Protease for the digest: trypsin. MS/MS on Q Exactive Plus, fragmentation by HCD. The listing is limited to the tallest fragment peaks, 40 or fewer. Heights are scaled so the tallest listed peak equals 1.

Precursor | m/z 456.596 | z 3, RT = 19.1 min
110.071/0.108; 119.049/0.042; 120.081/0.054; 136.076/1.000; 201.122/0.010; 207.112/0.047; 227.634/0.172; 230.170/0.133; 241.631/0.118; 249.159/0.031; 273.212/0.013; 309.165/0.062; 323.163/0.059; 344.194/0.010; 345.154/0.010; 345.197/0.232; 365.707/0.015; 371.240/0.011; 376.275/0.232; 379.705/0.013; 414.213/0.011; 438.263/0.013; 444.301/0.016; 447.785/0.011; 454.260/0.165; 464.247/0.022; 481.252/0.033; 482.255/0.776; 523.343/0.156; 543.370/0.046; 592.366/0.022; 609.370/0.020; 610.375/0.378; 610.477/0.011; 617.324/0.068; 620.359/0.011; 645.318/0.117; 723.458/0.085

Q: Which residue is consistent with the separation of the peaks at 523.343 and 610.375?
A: The spacing comes out at 87.032. That corresponds to serine (S), residue mass 87.032.

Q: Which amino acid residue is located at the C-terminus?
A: K = lysine.

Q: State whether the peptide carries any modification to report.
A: Yes. Modification entry: a TMT 6/10/11-plex tag on the N-terminus and a TMT 6/10/11-plex tag on K7.

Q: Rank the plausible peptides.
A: (tmt)-DHYLSFK(tmt) - secure

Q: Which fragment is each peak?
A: 136.076 [imm Y]; 482.255 [b2]; 610.375 [y3]; 376.275 [y1]; 345.197 [b1]; 454.260 [a2]; 523.343 [y2]; 230.170 [cleaved tag]; 241.631 [b2^2]; 645.318 [b3]; 110.071 [imm H]; 723.458 [y4]; 617.324 [a3]; 323.163 [b3^2]; 120.081 [imm F]; 464.247 [b2-H2O]; 592.366 [y3-H2O]; 379.705 [b4^2]; 414.213 [b5-H2O^2]; 201.122 [internal-LS]

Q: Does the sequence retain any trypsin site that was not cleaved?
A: No, none.

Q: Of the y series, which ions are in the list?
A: y1, y2, y3 and y4.

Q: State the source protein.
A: SON DNA and RNA binding protein (SON, A0A8V0YE42), residues 1312 to 1318.

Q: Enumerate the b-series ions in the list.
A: b1, b2, b3 and b4.